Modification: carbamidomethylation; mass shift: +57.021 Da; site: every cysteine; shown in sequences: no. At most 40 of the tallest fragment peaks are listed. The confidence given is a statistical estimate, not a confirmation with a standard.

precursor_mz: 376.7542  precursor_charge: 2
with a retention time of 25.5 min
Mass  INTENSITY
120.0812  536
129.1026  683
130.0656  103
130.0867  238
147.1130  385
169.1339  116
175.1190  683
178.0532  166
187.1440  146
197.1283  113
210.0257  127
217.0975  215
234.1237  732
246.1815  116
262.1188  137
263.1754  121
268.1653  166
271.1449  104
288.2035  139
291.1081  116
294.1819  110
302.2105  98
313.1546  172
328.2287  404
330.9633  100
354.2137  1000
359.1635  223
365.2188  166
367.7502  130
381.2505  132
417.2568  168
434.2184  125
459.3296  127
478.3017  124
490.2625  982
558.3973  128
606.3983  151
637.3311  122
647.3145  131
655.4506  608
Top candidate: PPVALKK (0.99)
PTMs: none
Mass error: -2.3 ppm
Share of listed intensity explained: 34%
From protein: SERPINE1 mRNA-binding protein 1 (SERBP1, Q8NC51)
Position in protein: 97-103
Organism: Homo sapiens
Precursor neutral mass: 751.494 Da
Stretches of unproven order: none
Peak labels:
* 147.1130 = y1
* 459.3296 = y4
* 558.3973 = y5
* 655.4506 = y6
* 328.2287 = y6++
* 294.1819 = b3
* 365.2188 = b4
* 478.3017 = b5
* 606.3983 = b6
* 129.1026 = y1-H2O
* 130.0867 = y1-NH3
* 367.7502 = precursor-H2O++
* 268.1653 = PVA internal
* 381.2505 = PVAL internal

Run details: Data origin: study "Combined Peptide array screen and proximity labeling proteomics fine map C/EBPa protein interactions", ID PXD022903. Source species: Homo sapiens. Experimental condition: strain: NB4; material: cells; genotype: BirA* ligase only (control); extract: neutravidin pulldown of biotinylated proteins; method: BioID, label-free DDA, Q Exactive HF-X. enzyme=trypsin. The data were collected using HCD fragmentation.